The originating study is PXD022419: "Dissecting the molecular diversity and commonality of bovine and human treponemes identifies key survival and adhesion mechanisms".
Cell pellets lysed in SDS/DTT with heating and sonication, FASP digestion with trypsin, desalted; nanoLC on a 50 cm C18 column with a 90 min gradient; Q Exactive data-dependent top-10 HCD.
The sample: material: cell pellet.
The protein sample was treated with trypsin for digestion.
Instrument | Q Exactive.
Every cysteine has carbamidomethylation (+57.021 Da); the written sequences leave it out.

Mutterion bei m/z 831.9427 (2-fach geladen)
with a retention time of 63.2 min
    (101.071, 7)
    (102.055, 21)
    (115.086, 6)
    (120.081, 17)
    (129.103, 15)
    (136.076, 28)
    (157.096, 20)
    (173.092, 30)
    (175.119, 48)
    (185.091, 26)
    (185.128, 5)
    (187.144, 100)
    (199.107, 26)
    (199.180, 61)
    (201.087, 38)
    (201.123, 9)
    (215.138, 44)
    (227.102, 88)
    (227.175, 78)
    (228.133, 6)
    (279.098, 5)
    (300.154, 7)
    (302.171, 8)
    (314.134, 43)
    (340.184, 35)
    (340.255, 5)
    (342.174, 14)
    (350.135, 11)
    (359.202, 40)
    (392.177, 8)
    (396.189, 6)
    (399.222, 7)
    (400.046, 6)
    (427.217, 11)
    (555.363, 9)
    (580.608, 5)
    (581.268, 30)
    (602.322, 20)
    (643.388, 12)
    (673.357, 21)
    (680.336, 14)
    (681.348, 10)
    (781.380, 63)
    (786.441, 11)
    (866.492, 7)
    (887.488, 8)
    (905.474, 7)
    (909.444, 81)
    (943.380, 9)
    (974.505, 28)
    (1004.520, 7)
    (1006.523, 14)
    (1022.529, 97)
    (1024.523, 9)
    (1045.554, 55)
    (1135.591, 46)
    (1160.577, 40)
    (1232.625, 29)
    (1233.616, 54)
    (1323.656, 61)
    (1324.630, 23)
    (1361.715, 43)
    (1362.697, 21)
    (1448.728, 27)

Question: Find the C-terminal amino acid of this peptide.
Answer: That is arginine (R).

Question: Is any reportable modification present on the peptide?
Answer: None to report.

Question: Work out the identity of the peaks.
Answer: 175.119 = y1 | 581.268 = y5 | 680.336 = y6 | 781.380 = y7 | 909.444 = y8 | 1022.529 = y9 | 1361.715 = y12 | 681.348 = y12²⁺ | 1448.728 = y13 | 215.138 = b2 | 302.171 = b3 | 399.222 = b4 | 1004.520 = y9-H2O | 187.144 = a2 | 314.134 = SPE internal | 340.184 = PEI internal | 427.217 = ISPE internal | 101.071 = immonium Q | 102.055 = immonium E

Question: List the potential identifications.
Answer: TISPEILQTVSTSMR, probability 99%
Probably mixed in: AEIDPETFDQLNIR, charge 2, m/z 830.91; its peaks: 201.087 = b2 | 643.388 = y5 | 905.474 = y7 | 1006.523 = y8 | 1232.625 = y10